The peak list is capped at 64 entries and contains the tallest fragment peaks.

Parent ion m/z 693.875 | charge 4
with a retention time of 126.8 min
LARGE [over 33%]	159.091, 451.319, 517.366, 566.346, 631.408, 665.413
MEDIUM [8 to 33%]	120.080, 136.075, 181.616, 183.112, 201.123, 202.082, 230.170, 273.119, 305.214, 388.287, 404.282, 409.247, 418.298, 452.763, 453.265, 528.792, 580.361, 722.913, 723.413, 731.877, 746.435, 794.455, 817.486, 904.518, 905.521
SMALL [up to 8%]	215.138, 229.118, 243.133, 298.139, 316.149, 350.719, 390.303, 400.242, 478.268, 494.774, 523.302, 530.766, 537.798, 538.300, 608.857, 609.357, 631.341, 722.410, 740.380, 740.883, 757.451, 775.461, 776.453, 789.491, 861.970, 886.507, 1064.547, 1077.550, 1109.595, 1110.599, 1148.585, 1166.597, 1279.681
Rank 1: [+304.2071]-LVNWSC[+57.0215]TLNSAISDIEVDK[+304.2071]
Confidence in the match: 99%
Modifications: a TMTpro tag on the N-terminus, carbamidomethylation on C6 and a TMTpro tag on K19 | Theoretical neutral mass: 2771.4661 Da | Cleavages seen: 11 of 18 | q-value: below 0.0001 | Protein match: Valine--tRNA ligase (VARS1, P26640) | Location: 474-492 | Protein's organism: Homo sapiens
Ions assigned: y(1) 451.319, y(2) 566.346, y(3) 665.413, y(4) 794.455, y(7) 1109.595, b(1) 418.298, b(2) 517.366, b(3) 631.408, b(4) 817.486, b(5) 904.518, b(6) 1064.547, b(5)-H2O 886.507, a(1) 390.303, a(4) 789.491, internal-IS-H2O 183.112, internal-IS 201.123, internal-NS 202.082, internal-TL 215.138, internal-DI 229.118, internal-IE 243.133, internal-NSA 273.119, internal-ISD-H2O 298.139, internal-ISD 316.149, Imm-W 159.091, cleaved tag 305.214, b(5) M+1 905.521, y(7) M+1 1110.599

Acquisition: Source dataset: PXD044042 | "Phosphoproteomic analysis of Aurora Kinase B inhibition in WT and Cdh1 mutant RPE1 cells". Sample organism: Homo sapiens. Urea lysis, reduction/alkylation, LysC/trypsin digestion, TMT16 labelling, pooling, Fe-NTA phosphopeptide enrichment, StageTip desalting; hrMS2 on Orbitrap Eclipse (flow-through fractionated by basic reverse phase for RTS-SPS-MS3). Experimental condition: strain: RPE1; material: cells; tmt mix: wild type and Cdh1 mutant, barasertib and untreated. The proteins were cleaved with trypsin. Mass spectrometer Orbitrap Eclipse, fragmentation HCD.